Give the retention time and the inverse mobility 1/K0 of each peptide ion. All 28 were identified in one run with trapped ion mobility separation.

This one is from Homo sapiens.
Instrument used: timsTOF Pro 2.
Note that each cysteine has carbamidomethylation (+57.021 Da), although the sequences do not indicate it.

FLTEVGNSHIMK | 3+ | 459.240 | 53.0 min | 0.808
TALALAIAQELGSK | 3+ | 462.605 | 84.8 min | 0.819
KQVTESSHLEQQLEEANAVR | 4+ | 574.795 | 51.0 min | 0.875
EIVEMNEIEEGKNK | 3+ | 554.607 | 50.2 min | 0.877
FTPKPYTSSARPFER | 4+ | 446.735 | 43.1 min | 0.843
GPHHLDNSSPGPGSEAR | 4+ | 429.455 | 25.6 min | 0.795
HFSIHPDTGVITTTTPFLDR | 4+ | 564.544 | 73.6 min | 0.933
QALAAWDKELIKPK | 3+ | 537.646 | 57.0 min | 0.861
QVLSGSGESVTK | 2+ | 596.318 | 34.7 min | 0.932
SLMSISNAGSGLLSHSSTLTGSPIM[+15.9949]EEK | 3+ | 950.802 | 78.8 min | 1.072
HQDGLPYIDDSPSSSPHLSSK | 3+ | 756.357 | 56.2 min | 0.998
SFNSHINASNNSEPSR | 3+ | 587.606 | 30.9 min | 0.855
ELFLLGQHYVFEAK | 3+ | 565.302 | 80.9 min | 0.906
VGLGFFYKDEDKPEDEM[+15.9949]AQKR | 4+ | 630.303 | 54.6 min | 0.918
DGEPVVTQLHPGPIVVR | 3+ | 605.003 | 68.0 min | 0.906
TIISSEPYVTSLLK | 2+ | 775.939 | 81.8 min | 1.055
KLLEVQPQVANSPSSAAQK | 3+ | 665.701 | 49.3 min | 0.887
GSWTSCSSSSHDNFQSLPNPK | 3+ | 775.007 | 53.4 min | 0.965
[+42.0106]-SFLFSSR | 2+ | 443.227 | 84.0 min | 0.806
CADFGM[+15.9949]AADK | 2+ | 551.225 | 35.0 min | 0.894
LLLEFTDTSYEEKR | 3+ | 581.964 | 67.4 min | 0.878
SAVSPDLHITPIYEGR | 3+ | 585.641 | 66.1 min | 0.865
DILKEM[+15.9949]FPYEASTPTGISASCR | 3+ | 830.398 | 72.6 min | 0.969
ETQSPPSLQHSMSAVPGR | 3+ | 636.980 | 49.3 min | 0.889
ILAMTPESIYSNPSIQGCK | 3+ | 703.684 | 74.7 min | 0.959
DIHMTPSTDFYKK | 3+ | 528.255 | 50.9 min | 0.845
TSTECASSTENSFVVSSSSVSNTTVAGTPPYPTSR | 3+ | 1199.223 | 70.3 min | 1.146
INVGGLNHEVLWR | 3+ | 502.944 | 65.9 min | 0.849